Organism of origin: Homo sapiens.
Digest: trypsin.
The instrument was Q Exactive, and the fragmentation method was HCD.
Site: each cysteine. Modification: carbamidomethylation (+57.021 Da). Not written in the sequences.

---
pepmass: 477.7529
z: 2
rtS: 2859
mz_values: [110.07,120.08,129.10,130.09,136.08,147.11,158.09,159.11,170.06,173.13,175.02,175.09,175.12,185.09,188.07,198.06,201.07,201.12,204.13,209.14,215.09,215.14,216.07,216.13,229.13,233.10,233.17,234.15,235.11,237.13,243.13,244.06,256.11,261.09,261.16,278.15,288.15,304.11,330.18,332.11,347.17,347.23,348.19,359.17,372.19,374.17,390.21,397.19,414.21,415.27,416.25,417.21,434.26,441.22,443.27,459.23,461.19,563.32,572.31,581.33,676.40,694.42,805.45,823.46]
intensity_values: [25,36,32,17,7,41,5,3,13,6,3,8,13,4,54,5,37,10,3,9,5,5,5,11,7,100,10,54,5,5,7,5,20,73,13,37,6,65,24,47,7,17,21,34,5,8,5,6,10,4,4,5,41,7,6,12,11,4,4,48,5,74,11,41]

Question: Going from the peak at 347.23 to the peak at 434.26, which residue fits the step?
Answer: The spacing comes out at 87.03. That corresponds to serine (S), residue mass 87.03.

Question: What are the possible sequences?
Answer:
* MELFSISK (99%)

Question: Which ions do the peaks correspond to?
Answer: 147.11 [y(1)], 234.15 [y(2)], 347.23 [y(3)], 434.26 [y(4)], 581.33 [y(5)], 694.42 [y(6)], 823.46 [y(7)], 261.09 [b(2)], 374.17 [b(3)], 129.10 [y(1)-H2O], 130.09 [y(1)-NH3], 216.13 [y(2)-H2O], 416.25 [y(4)-H2O], 563.32 [y(5)-H2O], 676.40 [y(6)-H2O], 805.45 [y(7)-H2O], 233.10 [a(2)], 173.13 [internal SI-CO], 201.12 [internal SI], 215.14 [internal EL-CO], 233.17 [internal LF-CO], 235.11 [internal FS], 243.13 [internal EL], 261.16 [internal LF], 288.15 [internal SIS], 330.18 [internal LFS-H2O], 348.19 [internal LFS], 372.19 [internal ELF-H2O], 390.21 [internal ELF], 120.08 [imm. F]

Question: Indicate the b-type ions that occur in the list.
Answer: b2 and b3.